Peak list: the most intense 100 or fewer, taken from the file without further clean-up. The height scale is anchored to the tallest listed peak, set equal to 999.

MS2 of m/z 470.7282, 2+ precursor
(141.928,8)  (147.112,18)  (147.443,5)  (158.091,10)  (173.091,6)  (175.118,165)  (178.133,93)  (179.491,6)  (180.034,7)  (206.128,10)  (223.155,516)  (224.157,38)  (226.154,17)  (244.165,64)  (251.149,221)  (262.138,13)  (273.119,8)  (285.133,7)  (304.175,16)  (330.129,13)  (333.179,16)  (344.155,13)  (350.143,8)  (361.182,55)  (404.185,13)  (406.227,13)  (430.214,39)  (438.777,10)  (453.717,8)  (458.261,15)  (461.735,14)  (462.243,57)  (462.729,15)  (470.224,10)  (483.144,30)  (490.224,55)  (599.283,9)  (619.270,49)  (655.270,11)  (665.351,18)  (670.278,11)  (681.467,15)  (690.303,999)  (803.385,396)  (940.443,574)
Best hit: HIAEEADR
Reliability: 0.99
Not ruled out: none in contention
Elemental formula: C38H61N13O15 | Error: +0.9 ppm | Cleavages seen: 6 of 7 | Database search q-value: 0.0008 | Residues the ladder does not order: A6-D7
Peak labels:
158.091: y1-NH3+
175.118: y1+
223.155: a2+
224.157: a2+ iso1
251.149: b2+
273.119: y2-NH3+
304.175: b3-H2O+
330.129: int AEE
344.155: y3-NH3+
361.182: y3+
490.224: y4+
619.270: y5+
690.303: y6+
803.385: y7+
940.443: precursor+

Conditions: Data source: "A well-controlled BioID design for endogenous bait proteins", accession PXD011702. Sample from Homo sapiens. HCT116 cells, doxorubicin 1 µM and biotin 50 µM for 24 h, RIPA lysis, streptavidin bead enrichment of biotinylated proteins, on-bead trypsin digestion, label-free LC-MS/MS on Q Exactive (HCD). Sample conditions: strain: HCT116; material: cells; treatment: doxorubicin and biotin; dose: doxorubicin 1 µM; biotin 50 µM; time: 24 h; medium: McCoy's 5A with dialyzed FBS; extract: streptavidin enrichment of biotinylated proteins. The digesting enzyme was trypsin. Measured on Q Exactive. Fragments with a clear isotope pattern were recalculated as singly charged ions.